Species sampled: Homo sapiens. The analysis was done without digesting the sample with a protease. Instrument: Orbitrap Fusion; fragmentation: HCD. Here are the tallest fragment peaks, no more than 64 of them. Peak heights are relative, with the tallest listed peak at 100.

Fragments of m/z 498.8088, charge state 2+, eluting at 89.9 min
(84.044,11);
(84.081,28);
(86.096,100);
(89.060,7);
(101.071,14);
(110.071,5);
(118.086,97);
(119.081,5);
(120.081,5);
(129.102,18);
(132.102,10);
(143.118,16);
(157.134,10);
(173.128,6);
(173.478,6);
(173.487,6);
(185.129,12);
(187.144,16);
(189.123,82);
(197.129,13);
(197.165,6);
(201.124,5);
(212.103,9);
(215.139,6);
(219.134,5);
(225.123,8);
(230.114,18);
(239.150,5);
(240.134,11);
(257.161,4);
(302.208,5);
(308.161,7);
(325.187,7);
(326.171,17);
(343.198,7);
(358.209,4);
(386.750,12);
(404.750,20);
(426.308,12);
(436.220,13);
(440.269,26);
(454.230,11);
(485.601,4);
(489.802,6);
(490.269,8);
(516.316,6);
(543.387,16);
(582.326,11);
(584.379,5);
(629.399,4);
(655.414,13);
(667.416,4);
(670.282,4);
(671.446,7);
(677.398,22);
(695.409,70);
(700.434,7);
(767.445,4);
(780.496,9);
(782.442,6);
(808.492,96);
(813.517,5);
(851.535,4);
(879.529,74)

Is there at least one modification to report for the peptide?
Yes. Present: cyclisation to pyroglutamate on the N-terminus.

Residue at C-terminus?
Residue: valine (V).

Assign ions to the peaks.
y1 (118.086) | y2 (189.123) | y3 (302.208) | y5 (543.387) | y6 (671.446) | y7(2+) (386.750) | b2 (225.123) | b3 (326.171) | b4 (454.230) | b5 (582.326) | b6 (695.409) | b7 (808.492) | b7(2+) (404.750) | b8 (879.529) | b8(2+) (440.269) | b3-H2O (308.161) | b4-H2O (436.220) | b6-H2O (677.398) | a1 (84.044) | a2 (197.129) | a6 (667.416) | a7 (780.496) | a8 (851.535) | p-H2O(2+) (489.802) | int. LA-CO (157.134) | int. LA (185.129) | int. LT-CO (187.144) | int. TQ-H2O (212.103) | int. LT (215.139) | int. TQ (230.114) | int. QK (257.161) | int. LTQ-H2O (325.187) | int. LTQ (343.198) | int. TQK (358.209) | int. KLLA (426.308) | imm K-NH3 (84.081) | imm L/I (86.096) | imm Q (101.071)

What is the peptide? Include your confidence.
{"(pyro)-QLTQKLLAV": "99%"}

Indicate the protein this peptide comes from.
Exportin-2 (CSE1L, P55060), residues 597 to 605.

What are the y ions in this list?
y1, y2, y3, y5, y6 and y7.

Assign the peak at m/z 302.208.
m/z 302.208 is y3: the last 3 residues (LAV), charge 1+.